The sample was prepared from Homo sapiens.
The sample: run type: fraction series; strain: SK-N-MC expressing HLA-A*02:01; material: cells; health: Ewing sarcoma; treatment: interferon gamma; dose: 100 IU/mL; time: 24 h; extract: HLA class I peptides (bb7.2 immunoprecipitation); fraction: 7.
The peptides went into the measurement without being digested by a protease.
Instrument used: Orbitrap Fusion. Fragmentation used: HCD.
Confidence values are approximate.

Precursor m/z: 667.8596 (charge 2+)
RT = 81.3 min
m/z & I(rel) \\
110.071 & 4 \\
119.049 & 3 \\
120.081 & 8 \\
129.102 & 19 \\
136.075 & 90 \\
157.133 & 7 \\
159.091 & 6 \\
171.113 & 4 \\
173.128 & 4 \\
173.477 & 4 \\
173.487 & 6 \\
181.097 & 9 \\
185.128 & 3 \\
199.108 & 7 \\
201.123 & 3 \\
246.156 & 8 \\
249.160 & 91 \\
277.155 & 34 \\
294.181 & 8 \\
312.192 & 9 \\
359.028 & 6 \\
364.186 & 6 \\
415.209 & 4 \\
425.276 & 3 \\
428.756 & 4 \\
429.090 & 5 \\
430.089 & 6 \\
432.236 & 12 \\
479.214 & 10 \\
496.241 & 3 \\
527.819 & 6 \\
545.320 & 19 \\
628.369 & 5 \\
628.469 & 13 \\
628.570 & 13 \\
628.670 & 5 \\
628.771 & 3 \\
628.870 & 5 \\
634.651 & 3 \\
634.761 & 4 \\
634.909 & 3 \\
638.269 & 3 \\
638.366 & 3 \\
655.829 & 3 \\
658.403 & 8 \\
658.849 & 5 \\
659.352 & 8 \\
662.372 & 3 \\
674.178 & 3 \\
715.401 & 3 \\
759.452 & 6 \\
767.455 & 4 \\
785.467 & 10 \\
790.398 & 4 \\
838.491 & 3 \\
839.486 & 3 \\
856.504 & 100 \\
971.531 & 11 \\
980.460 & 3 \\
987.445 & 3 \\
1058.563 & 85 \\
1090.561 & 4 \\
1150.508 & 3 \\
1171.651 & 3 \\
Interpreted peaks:
246.16,y2 +RA
432.24,y3 +W
545.32,y4 +L
658.40,y5 +I
759.45,y6 +T
856.50,y7 +P
428.76,y7++
971.53,y8 +D
1058.56,y9 +S
1171.65,y10 +I
277.16,b2 +YI
364.19,b3 +S
479.21,b4 +D
790.40,b7 +PTI
415.21,y3-NH3
838.49,y7-H2O
249.16,a2
658.85,prec-H2O++
659.35,prec-NH3++
171.11,internal-PT-CO
173.13,internal-IS-CO
181.10,internal-PT-H2O
199.11,internal-PT
201.12,internal-IS
294.18,internal-PTI-H2O
312.19,internal-PTI
425.28,internal-PTIL
767.46,internal-PTILWR
136.08,imm. Y
159.09,imm. W
Top hit: YISDPTILWRA
Confidence: 99%
PTMs: none
Molecular formula: C63H95N15O17
Monoisotopic mass: 1333.7030 Da
Precursor error: +1.2 ppm
Share of listed intensity explained: 76%
Bonds covered: 9 of 10
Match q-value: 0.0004
Observed mass: 1333.705 Da